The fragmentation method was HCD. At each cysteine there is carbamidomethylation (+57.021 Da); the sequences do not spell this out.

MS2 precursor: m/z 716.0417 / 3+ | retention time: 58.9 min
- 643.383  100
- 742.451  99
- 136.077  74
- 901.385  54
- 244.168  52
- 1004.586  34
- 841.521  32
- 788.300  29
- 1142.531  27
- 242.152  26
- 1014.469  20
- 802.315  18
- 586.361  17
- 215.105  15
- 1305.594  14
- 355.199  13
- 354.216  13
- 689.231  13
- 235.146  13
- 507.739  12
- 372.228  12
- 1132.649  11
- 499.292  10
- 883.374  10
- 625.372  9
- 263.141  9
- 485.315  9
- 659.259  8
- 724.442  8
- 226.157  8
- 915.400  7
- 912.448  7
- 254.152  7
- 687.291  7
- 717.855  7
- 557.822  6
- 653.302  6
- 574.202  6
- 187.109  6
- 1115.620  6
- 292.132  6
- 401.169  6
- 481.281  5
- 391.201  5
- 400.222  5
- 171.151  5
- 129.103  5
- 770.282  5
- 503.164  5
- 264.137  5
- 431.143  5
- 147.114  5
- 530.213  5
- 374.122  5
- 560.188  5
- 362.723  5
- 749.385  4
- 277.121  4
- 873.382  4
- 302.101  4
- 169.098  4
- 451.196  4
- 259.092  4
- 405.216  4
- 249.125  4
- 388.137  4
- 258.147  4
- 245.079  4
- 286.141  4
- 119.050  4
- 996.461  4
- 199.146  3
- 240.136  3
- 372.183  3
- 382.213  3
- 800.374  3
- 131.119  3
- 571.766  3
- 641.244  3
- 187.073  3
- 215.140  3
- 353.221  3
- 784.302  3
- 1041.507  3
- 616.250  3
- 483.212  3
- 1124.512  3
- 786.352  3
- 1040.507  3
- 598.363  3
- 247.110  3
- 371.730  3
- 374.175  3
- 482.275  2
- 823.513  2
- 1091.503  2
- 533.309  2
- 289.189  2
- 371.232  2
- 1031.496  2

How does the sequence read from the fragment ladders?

Taking the precursor at m/z 716.0417 with its charge of 3+, we get a neutral mass of 2145.103 Da.

y series, C-terminal residue first, counted from water plus a proton (19.018):
y1 147.114: +128.096 = K
y2 244.168: +97.054 = P
y3 372.228: +128.060 = Q
y4 485.315: +113.087 = L/I
y5 586.361: +101.046 = T
y6 643.383: +57.022 = G
y7 742.451: +99.068 = V
y8 841.521: +99.070 = V
y9 1004.586: +163.065 = Y
y10 1132.649: +128.063 = Q
MH+ exceeds the last y ion by 1013.46, corresponding to an open gap

Series: b; read from: N-terminus; start: a proton (1.007):
b2 215.105: +214.098 = a gap that fits D + V (order open)
b3 286.141: +71.036 = A
b4 401.169: +115.028 = D
b5 530.213: +129.044 = E
b6 659.259: +129.046 = E
b7 788.300: +129.041 = E
b8 901.385: +113.085 = L/I
b9 1014.469: +113.084 = L/I
b10 1142.531: +128.062 = Q
b11 1305.594: +163.063 = Y

Sequence with mass gaps: <gap 214.098>ADEEELLQYVVGTLQPK. I and L are not distinguished.

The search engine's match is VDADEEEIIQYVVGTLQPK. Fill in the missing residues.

214.098 Da is VD, whose residues add up to 214.095.
Its calculated mass is 2145.084 Da, and the precursor gives 2145.103.

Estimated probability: 0.99
Fragment annotation: 129.103 y1-18; 136.077 imm Y; 147.114 y1; 171.151 internal VV-28; 187.073 internal DA; 187.109 a2; 199.146 internal VV; 215.105 b2; 215.140 internal TL; 226.157 y2-18; 235.146 internal YV-28; 242.152 internal IQ; 244.168 y2; 245.079 internal DE; 258.147 a3; 259.092 internal EE; 263.141 internal YV; 264.137 internal QY-28; 286.141 b3; 292.132 internal QY; 302.101 internal DAD; 354.216 y3-18; 355.199 y3-17; 362.723 y7-18^2+; 371.232 internal VGTL; 371.730 y7^2+; 372.228 y3; 374.122 internal DEE; 388.137 internal EEE; 391.201 internal QYV; 400.222 internal GTLQ; 401.169 b4; 405.216 internal IQY; 431.143 internal DADE; 485.315 y4; 503.164 internal DEEE; 530.213 b5; 557.822 y10-18^2+; 586.361 y5; 625.372 y6-18; 641.244 b6-18; 643.383 y6; 659.259 b6; 724.442 y7-18; 742.451 y7; 788.300 b7; 823.513 y8-18; 841.521 y8; 883.374 b8-18; 901.385 b8; 996.461 b9-18; 1004.586 y9; 1014.469 b9; 1115.620 y10-17; 1124.512 b10-18; 1132.649 y10; 1142.531 b10; 1305.594 b11